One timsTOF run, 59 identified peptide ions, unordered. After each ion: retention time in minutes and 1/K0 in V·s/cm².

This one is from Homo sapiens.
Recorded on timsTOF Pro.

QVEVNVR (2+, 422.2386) RT 23.4 min; 1/K0 = 0.799
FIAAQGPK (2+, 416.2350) RT 24.6 min; 1/K0 = 0.770
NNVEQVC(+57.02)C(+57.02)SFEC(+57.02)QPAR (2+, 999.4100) RT 43.7 min; 1/K0 = 1.115
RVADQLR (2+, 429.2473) RT 8.4 min; 1/K0 = 0.790
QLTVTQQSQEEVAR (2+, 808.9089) RT 33.8 min; 1/K0 = 1.029
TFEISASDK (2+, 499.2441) RT 34.1 min; 1/K0 = 0.841
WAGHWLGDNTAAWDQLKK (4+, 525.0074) RT 60.7 min; 1/K0 = 0.890
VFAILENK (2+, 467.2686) RT 51.1 min; 1/K0 = 0.807
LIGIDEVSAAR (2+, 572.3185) RT 53.7 min; 1/K0 = 0.900
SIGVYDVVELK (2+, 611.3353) RT 67.3 min; 1/K0 = 0.940
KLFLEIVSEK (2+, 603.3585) RT 56.7 min; 1/K0 = 0.949
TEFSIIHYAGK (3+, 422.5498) RT 48.1 min; 1/K0 = 0.766
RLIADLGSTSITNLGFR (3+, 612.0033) RT 73.4 min; 1/K0 = 0.867
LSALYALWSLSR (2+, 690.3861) RT 92.0 min; 1/K0 = 0.980
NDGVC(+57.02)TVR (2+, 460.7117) RT 15.7 min; 1/K0 = 0.785
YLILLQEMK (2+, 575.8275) RT 73.1 min; 1/K0 = 0.916
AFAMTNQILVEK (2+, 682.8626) RT 59.6 min; 1/K0 = 0.990
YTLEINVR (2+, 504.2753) RT 51.3 min; 1/K0 = 0.854
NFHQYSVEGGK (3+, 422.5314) RT 22.4 min; 1/K0 = 0.773
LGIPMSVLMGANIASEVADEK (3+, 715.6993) RT 98.8 min; 1/K0 = 0.957
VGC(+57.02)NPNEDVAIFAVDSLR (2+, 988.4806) RT 79.2 min; 1/K0 = 1.183
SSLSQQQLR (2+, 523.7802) RT 22.7 min; 1/K0 = 0.842
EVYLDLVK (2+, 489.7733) RT 58.0 min; 1/K0 = 0.847
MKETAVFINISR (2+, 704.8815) RT 50.3 min; 1/K0 = 0.992
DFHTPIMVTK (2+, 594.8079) RT 47.3 min; 1/K0 = 0.924
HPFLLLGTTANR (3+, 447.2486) RT 51.8 min; 1/K0 = 0.785
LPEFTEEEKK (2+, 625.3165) RT 32.0 min; 1/K0 = 0.945
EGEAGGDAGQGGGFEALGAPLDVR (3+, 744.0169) RT 71.0 min; 1/K0 = 1.000
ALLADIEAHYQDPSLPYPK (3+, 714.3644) RT 75.2 min; 1/K0 = 0.947
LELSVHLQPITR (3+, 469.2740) RT 59.9 min; 1/K0 = 0.852
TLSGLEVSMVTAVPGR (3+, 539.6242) RT 71.6 min; 1/K0 = 0.895
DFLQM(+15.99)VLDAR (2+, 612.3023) RT 84.0 min; 1/K0 = 0.948
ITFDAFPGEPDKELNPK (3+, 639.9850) RT 62.6 min; 1/K0 = 0.871
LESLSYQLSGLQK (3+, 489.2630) RT 59.6 min; 1/K0 = 0.809
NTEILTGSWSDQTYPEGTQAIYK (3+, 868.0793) RT 70.6 min; 1/K0 = 1.058
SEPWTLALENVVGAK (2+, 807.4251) RT 87.1 min; 1/K0 = 1.039
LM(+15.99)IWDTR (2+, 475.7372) RT 48.3 min; 1/K0 = 0.813
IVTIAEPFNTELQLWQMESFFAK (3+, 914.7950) RT 109.3 min; 1/K0 = 1.059
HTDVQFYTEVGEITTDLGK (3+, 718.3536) RT 76.3 min; 1/K0 = 0.998
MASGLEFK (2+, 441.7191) RT 38.1 min; 1/K0 = 0.790
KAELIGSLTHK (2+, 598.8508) RT 26.6 min; 1/K0 = 0.927
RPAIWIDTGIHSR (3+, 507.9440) RT 43.5 min; 1/K0 = 0.834
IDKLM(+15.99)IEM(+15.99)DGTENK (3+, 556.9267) RT 33.1 min; 1/K0 = 0.800
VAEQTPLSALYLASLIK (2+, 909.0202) RT 100.1 min; 1/K0 = 1.128
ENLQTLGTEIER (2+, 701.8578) RT 51.4 min; 1/K0 = 0.965
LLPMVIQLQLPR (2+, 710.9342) RT 92.4 min; 1/K0 = 0.997
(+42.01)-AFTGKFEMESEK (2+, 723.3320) RT 55.4 min; 1/K0 = 1.042
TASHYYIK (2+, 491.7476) RT 16.1 min; 1/K0 = 0.856
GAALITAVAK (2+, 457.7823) RT 40.8 min; 1/K0 = 0.800
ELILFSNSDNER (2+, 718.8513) RT 59.1 min; 1/K0 = 1.013
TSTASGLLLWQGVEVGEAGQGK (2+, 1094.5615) RT 79.7 min; 1/K0 = 1.227
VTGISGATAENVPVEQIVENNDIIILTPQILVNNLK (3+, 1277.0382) RT 109.2 min; 1/K0 = 1.183
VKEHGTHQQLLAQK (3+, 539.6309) RT 4.6 min; 1/K0 = 0.810
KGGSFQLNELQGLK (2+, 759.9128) RT 52.7 min; 1/K0 = 1.032
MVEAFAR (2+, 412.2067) RT 32.0 min; 1/K0 = 0.778
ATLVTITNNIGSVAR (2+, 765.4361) RT 63.5 min; 1/K0 = 1.025
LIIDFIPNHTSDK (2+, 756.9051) RT 63.4 min; 1/K0 = 1.035
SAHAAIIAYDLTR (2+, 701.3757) RT 47.2 min; 1/K0 = 0.979
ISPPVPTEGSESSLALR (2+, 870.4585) RT 59.3 min; 1/K0 = 1.094